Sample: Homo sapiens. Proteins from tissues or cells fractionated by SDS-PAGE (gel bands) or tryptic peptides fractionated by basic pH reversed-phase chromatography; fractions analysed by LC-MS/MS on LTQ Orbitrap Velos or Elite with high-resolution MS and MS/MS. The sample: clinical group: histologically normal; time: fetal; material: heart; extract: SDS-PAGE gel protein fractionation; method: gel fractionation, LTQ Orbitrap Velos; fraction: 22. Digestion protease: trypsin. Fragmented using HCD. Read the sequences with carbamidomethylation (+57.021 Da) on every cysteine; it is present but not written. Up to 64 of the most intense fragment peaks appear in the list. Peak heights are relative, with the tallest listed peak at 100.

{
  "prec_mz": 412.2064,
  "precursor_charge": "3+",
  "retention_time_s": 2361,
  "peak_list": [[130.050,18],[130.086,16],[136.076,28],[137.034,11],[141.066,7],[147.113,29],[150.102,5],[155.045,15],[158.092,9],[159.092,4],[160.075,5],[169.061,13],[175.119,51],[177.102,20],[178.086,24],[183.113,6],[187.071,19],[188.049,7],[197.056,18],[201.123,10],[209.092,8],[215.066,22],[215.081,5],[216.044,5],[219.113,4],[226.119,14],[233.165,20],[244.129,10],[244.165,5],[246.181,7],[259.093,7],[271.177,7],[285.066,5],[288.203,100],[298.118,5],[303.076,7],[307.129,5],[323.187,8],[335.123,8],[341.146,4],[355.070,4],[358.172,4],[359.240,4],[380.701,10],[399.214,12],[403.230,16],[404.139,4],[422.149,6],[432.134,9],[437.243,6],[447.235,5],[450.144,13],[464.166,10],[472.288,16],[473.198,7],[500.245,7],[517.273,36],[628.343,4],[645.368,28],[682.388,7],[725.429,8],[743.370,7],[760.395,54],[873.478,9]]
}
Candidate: [Acetyl]-DGFIDKNDLR
ID confidence: 0.99
Share of listed intensity explained: 52%
From protein: Myosin regulatory light chain 2, ventricular/cardiac muscle isoform (MYL2, P10916)
Observed mass: 1233.597 Da
Order taken from the database: D1-G2
Interpreted peaks:
130.050 a(1)
158.092 y(1)-NH3
175.119 y(1)
187.071 a(2)
197.056 b(2)-H2O
215.066 b(2)
244.129 DK internal
271.177 y(2)-NH3
288.203 y(2)
323.187 y(5)++
358.172 DKN internal
380.701 y(6)++
403.230 y(3)
437.243 y(7)++
473.198 DKND internal
500.245 y(4)-NH3
517.273 y(4)
628.343 y(5)-NH3
645.368 y(5)
743.370 y(6)-NH3
760.395 y(6)
873.478 y(7)